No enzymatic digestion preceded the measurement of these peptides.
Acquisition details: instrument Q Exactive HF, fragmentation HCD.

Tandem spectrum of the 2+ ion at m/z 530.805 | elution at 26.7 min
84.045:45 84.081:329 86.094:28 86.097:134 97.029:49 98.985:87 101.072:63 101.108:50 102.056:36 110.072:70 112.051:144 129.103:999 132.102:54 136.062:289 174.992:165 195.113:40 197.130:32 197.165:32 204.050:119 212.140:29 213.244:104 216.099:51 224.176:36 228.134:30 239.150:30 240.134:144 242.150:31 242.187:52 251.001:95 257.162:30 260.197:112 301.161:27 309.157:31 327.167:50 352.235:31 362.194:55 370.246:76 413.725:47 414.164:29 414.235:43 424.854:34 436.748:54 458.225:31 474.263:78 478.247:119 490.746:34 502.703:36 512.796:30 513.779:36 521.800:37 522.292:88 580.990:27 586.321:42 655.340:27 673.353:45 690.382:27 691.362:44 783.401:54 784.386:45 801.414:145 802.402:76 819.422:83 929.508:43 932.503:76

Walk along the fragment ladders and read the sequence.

At charge 2+, a precursor m/z of 530.805 gives a neutral mass of 1059.595 Da.

Start at 19.018 (water plus a proton) and follow the y series from the C-terminus:
y1 132.102: +113.084 = L/I
y2 260.197: +128.095 = K
y(n) 691.362: +431.165 = residues not identified by this step
y(n) 819.422: +128.060 = Q
y(n) 932.503: +113.081 = L/I
Beyond the last y ion, up to the whole peptide (MH+): 128.10 = K

Starting from a proton (1.007), the b series reads from the N-terminus:
b2 242.187: +241.180 = a gap (could be K + L/I, in either order)
b3 370.246: +128.059 = Q
b5 586.321: +216.075 = a gap (could be C + L/I, or D + T, or E + S, in either order)
b6 673.353: +87.032 = S
b7 801.414: +128.061 = Q
b8 929.508: +128.094 = K
The last b ion falls 113.08 short of MH+ minus water, which corresponds to L/I

These singly charged ions give only part of the sequence: KLQ<gap 216.075>SQKL. Each L may be isoleucine.

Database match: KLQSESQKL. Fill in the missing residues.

Gap 216.075 -> SE (216.075)
Whole peptide: calculated 1059.592 Da, measured 1059.595.

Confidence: 0.99
Peak identities:
| m/z | ion |
|---|---|
| 84.045 | E-H2O immonium |
| 84.081 | K-NH3 immonium |
| 86.097 | L/I immonium |
| 101.072 | Q immonium |
| 101.108 | a1 |
| 102.056 | E immonium |
| 132.102 | y1 |
| 224.176 | b2-H2O |
| 242.187 | b2 |
| 260.197 | y2 |
| 352.235 | b3-H2O |
| 370.246 | b3 |
| 458.225 | int. LQSE |
| 521.800 | precursor-H2O++ |
| 522.292 | precursor-NH3++ |
| 586.321 | b5 |
| 655.340 | b6-H2O |
| 673.353 | b6 |
| 691.362 | y6 |
| 783.401 | b7-H2O |
| 784.386 | b7-NH3 |
| 801.414 | b7 |
| 802.402 | y7-NH3 |
| 819.422 | y7 |
| 929.508 | b8 |
| 932.503 | y8 |